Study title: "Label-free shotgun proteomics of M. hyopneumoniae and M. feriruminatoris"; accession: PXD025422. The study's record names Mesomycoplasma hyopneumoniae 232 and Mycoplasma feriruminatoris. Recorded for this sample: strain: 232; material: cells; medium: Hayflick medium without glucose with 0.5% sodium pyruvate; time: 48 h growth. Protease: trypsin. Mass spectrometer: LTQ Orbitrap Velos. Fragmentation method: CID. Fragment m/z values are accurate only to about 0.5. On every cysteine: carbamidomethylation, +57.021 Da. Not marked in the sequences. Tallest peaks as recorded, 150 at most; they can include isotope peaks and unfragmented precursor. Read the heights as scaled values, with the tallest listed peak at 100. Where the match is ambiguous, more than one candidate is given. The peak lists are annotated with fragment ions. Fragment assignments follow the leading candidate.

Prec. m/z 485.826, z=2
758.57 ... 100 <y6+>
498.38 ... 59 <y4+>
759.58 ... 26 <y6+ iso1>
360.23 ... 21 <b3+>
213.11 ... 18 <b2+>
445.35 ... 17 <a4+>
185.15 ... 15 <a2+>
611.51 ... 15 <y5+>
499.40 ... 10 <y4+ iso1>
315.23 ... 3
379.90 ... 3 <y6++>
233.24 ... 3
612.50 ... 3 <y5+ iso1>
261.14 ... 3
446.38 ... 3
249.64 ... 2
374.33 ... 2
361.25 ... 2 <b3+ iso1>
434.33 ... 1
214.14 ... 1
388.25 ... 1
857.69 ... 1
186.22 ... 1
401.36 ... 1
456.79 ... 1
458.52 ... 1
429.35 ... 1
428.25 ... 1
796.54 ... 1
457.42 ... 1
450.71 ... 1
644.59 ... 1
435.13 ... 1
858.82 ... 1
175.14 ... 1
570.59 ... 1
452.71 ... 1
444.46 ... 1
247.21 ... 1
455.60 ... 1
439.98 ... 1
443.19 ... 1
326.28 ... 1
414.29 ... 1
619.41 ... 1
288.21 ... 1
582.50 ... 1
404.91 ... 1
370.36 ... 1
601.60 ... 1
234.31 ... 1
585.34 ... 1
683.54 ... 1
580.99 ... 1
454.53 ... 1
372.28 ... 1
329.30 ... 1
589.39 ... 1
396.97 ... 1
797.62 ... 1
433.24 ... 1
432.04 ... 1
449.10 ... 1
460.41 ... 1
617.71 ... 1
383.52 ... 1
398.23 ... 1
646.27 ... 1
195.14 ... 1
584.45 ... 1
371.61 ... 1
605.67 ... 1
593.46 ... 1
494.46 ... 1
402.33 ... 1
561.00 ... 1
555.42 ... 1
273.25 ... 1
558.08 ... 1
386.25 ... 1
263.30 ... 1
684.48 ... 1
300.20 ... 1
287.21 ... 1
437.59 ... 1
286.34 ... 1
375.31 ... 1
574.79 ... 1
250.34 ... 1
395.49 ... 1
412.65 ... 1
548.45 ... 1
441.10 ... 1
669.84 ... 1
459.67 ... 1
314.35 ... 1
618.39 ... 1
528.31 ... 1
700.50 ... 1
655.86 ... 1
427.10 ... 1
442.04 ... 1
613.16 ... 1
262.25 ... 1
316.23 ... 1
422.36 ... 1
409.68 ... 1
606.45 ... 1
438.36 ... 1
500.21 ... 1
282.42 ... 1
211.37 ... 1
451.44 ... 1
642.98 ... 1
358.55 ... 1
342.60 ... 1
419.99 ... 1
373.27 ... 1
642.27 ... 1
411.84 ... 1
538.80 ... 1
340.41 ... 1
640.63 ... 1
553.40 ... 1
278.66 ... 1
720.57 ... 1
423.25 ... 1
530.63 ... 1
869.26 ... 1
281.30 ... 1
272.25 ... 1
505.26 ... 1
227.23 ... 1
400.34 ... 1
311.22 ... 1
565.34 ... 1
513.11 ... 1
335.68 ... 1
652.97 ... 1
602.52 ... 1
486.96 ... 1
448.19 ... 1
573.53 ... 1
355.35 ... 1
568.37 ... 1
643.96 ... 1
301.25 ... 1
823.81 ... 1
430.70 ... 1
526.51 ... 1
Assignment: LVFIPILR, 90%
Modifications: none
Intensity explained: 84%
Backbone bonds with an ion: 3 of 7
Protein's organism: Mesomycoplasma hyopneumoniae
Observed mass: 969.637 Da